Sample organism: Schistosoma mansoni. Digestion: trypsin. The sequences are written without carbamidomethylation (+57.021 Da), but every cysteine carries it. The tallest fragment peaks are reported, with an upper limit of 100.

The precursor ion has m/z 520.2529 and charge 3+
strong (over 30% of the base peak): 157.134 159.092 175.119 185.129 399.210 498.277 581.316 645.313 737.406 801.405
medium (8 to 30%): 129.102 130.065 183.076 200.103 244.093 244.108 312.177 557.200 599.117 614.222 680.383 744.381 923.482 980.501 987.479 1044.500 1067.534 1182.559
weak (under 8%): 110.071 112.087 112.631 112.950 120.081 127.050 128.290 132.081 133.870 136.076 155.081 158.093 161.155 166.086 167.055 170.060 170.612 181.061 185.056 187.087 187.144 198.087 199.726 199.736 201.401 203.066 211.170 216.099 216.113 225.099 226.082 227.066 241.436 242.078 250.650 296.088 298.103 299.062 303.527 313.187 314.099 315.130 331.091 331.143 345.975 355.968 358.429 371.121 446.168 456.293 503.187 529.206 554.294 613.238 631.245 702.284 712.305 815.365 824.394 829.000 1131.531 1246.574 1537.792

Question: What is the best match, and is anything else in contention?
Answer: LAQDSGWGVM[Oxidation]VSHR, secure, 99%

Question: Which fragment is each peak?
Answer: immonium H 110.07 | immonium R-NH3 112.09 | a2 157.13 | y1-NH3 158.09 | immonium W 159.09 | y1 175.12 | DS-H2O internal 185.06 | b2 185.13 | AQ internal 200.10 | DS internal 203.07 | QD-CO internal 216.10 | GW-CO internal 216.11 | SH internal 225.10 | QD internal 244.09 | GW internal 244.11 | y2 312.18 | b3 313.19 | AQD internal 315.13 | y3 399.21 | DSGW internal 446.17 | y4 498.28 | y5-CH4SO 581.32 | y5 645.31 | y6-CH4SO 680.38 | y7-CH4SO 737.41 | y6 744.38 | y7 801.41 | b8 815.37 | y8-CH4SO 923.48 | y9-CH4SO 980.50 | y8 987.48 | y9 1044.50 | y10-CH4SO 1067.53 | y10 1131.53 | y11-CH4SO 1182.56 | y11 1246.57

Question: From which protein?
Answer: Enolase (ENO, Q27877), residues 360 to 373; it is shared, with other genes numbering 1.

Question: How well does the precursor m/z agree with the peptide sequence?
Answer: From the calculated m/z, 520.2525, an error of +0.7 ppm follows.